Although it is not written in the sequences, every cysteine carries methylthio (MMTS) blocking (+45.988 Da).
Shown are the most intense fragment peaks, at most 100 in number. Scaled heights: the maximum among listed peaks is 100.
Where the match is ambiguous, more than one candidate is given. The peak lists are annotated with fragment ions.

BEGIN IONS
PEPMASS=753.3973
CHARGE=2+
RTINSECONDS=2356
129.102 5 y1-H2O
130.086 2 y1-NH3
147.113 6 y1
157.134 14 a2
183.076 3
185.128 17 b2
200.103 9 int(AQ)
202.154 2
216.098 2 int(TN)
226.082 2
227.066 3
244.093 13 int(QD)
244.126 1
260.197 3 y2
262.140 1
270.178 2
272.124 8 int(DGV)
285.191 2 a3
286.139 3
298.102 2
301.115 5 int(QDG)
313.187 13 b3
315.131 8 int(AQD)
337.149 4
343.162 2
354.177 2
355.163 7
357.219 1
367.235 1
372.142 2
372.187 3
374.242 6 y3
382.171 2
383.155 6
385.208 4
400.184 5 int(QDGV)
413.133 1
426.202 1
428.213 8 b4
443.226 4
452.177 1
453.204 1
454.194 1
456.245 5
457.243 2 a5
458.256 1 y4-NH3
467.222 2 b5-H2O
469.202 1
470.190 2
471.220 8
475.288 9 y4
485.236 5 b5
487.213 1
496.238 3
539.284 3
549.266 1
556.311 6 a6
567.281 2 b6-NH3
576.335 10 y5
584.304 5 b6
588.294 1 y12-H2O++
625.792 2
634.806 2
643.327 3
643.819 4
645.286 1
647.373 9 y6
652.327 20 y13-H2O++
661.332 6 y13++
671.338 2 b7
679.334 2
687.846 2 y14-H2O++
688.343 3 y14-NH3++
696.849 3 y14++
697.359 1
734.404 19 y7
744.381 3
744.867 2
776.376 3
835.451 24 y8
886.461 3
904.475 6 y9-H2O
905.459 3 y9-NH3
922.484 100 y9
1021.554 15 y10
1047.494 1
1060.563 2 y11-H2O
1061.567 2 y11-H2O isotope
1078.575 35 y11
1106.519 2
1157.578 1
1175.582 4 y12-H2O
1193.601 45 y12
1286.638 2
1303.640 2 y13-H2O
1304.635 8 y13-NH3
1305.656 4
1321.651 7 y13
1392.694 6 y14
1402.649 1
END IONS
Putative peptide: IAQDGVSTSATTNLK (confidence 0.99)
PTMs: none | Error: +4.5 ppm | Explained intensity: 79% | Cleavages seen: 14 of 14 | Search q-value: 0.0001 | From protein: Apolipoprotein B-100 (Apob, Q7TMA5) | Protein's organism: Rattus norvegicus | Measured neutral mass: 1504.780 Da | Order not shown by the fragments: none

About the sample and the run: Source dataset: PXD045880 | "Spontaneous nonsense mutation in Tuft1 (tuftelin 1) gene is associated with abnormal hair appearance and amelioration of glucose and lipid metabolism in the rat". Sample species: Rattus norvegicus. Conditions of this sample: strain: BXH6 recombinant inbred; material: liver; genotype: wild type. Proteins were proteolysed with trypsin. Acquisition details: instrument Orbitrap Exploris 480, fragmentation HCD.